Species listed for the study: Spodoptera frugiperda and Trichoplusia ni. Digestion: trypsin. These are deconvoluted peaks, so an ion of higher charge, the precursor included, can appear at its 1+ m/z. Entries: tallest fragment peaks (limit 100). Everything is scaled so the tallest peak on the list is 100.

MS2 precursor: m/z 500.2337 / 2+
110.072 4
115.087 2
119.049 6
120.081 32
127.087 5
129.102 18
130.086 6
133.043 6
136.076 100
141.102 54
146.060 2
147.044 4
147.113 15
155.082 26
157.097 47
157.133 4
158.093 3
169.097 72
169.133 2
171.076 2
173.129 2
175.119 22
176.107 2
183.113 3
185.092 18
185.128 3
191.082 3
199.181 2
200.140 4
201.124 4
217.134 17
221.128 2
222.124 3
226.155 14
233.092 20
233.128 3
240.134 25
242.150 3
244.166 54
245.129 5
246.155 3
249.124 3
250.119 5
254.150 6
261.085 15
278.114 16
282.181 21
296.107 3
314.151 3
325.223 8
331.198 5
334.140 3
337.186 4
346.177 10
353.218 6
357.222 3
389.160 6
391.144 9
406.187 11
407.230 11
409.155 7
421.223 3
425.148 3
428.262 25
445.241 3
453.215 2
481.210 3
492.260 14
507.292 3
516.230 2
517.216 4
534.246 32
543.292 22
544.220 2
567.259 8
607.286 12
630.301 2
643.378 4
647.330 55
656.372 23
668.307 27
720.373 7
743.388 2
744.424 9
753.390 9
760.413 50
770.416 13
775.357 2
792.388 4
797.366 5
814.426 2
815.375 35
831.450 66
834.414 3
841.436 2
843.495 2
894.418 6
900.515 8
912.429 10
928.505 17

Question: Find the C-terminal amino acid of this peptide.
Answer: K, that is, lysine.

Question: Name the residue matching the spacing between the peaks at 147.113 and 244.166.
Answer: Here the gap is 97.053, a match for proline (P) with its residue mass of 97.053.

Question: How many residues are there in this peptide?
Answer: 8 residues in total.

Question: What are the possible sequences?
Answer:
* SPFTC(cam)YPK [99%]

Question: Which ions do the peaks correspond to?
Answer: imm F 120.08, y1-H2O 129.10, y1-NH3 130.09, imm C(cam) 133.04, imm Y 136.08, y1 147.11, a2 157.10, b2 185.09, y2-H2O 226.16, y2 244.17, b3-H2O 314.15, internal PFT 346.18, internal FTC(cam)-H2O 391.14, y3 407.23, internal FTC(cam) 409.16, internal TC(cam)Y 425.15, y4 567.26, y5 668.31, y6-H2O 797.37, y6 815.38, y7-H2O 894.42, y7 912.43

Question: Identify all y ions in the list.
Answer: y1, y2, y3, y4, y5, y6 and y7.

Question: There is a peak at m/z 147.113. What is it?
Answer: That's y1 at m/z 147.113, in other words the last residue (K), charge 1+.